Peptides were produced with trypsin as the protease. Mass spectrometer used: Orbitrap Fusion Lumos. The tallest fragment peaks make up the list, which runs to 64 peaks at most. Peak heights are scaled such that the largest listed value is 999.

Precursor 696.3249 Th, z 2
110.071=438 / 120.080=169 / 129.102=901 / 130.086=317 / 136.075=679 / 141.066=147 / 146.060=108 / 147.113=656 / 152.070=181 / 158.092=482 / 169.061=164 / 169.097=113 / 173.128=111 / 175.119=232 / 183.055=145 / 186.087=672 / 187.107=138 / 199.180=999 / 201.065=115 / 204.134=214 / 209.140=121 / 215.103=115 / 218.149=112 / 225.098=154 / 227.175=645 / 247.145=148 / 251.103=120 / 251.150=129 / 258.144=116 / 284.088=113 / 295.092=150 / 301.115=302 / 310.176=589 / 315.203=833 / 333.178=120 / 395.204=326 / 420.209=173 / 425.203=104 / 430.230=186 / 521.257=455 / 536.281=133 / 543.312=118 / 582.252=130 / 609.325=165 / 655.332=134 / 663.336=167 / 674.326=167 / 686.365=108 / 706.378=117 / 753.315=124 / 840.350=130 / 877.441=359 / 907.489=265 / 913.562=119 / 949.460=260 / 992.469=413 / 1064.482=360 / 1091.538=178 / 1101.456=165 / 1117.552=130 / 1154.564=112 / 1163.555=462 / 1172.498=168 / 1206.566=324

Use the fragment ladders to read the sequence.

Since the precursor at m/z 696.3249 has charge 2+, its neutral mass is 1390.635 Da.

We read the y series from the C-terminus, starting from water plus a proton (19.018):
y1 147.113: +128.095 = K
y2 218.149: +71.036 = A
y3 315.203: +97.054 = P
y4 430.230: +115.027 = D
y5 543.312: +113.082 = L/I
y6 706.378: +163.066 = Y
y8 877.441: +171.063 = possibly G + N (order not shown)
y9 992.469: +115.028 = D
y10 1091.538: +99.069 = V
y11 1206.566: +115.028 = D
Spacing between the final y ion and MH+: 185.08 = possibly A + N, or G + Q (order not shown)

Starting from a proton (1.007), the b series reads from the N-terminus:
b2 186.087: +185.080 = possibly A + N, or G + Q (order not shown)
b3 301.115: +115.028 = D

Combined: [185.080]DVD[171.063]YLDPAK. These steps give only the mass of each gap. Read L as L or I.

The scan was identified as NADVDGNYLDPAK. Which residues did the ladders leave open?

185.080: NA, 185.080 by calculation
171.063: GN, 171.064 by calculation
Its calculated mass is 1390.636 Da, and the precursor gives 1390.635.

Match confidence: firm, 99%
Peaks accounted for:
m/z 129.102: y1-H2O
m/z 130.086: y1-NH3
m/z 136.075: Y immonium
m/z 147.113: y1
m/z 158.092: a2
m/z 169.061: b2-NH3
m/z 186.087: b2
m/z 218.149: y2
m/z 284.088: b3-NH3
m/z 301.115: b3
m/z 315.203: y3
m/z 430.230: y4
m/z 543.312: y5
m/z 706.378: y6
m/z 877.441: y8
m/z 992.469: y9
m/z 1091.538: y10
m/z 1206.566: y11
Looks chimeric with: LIVDNSNITSEGK/2 at m/z 695.36, with y2 204.134, b2 227.175, y3 333.178, y4 420.209, y5 521.257, y9 949.460, y10 1064.482, y11 1163.555